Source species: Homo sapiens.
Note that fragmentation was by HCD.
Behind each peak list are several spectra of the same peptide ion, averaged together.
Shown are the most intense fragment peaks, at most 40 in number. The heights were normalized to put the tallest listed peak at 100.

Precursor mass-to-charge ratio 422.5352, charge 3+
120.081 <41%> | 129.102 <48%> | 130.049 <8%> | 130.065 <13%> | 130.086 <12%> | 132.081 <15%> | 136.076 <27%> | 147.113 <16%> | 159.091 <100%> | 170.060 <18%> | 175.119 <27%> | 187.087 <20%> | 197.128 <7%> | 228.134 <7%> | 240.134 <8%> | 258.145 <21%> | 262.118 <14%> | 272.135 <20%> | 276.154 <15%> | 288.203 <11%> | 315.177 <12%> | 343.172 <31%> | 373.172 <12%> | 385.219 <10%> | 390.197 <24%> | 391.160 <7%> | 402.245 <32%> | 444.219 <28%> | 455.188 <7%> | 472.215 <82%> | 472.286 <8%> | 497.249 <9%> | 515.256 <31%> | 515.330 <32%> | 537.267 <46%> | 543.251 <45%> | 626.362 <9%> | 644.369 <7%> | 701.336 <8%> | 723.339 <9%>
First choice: RDAEAWFNEK
Confidence: 99%
Next best: nothing close
Modified residues: none; Elemental formula: C56H80N16O18; Cleavages seen: 8 of 9; Order taken from the database: R1-D2
Fragment annotation:
120.081 <41%> "imm F" | 129.102 <48%> "y1-18" | 130.049 <8%> "?" | 130.065 <13%> "?" | 130.086 <12%> "y1-17" | 132.081 <15%> "?" | 136.076 <27%> "?" | 147.113 <16%> "y1" | 159.091 <100%> "imm W" | 170.060 <18%> "?" | 175.119 <27%> "?" | 187.087 <20%> "y3-17^2" | 197.128 <7%> "?" | 228.134 <7%> "?" | 240.134 <8%> "?" | 258.145 <21%> "y2-18" | 262.118 <14%> "int(FN)" | 272.135 <20%> "b2" | 276.154 <15%> "y2" | 288.203 <11%> "?" | 315.177 <12%> "a3" | 343.172 <31%> "b3" | 373.172 <12%> "y3-17" | 385.219 <10%> "?" | 390.197 <24%> "y3" | 391.160 <7%> "int(FNE)" | 402.245 <32%> "?" | 444.219 <28%> "a4" | 455.188 <7%> "b4-17" | 472.215 <82%> "b4" | 472.286 <8%> "?" | 497.249 <9%> "?" | 515.256 <31%> "a5" | 515.330 <32%> "?" | 537.267 <46%> "y4" | 543.251 <45%> "b5" | 626.362 <9%> "?" | 644.369 <7%> "?" | 701.336 <8%> "?" | 723.339 <9%> "y5"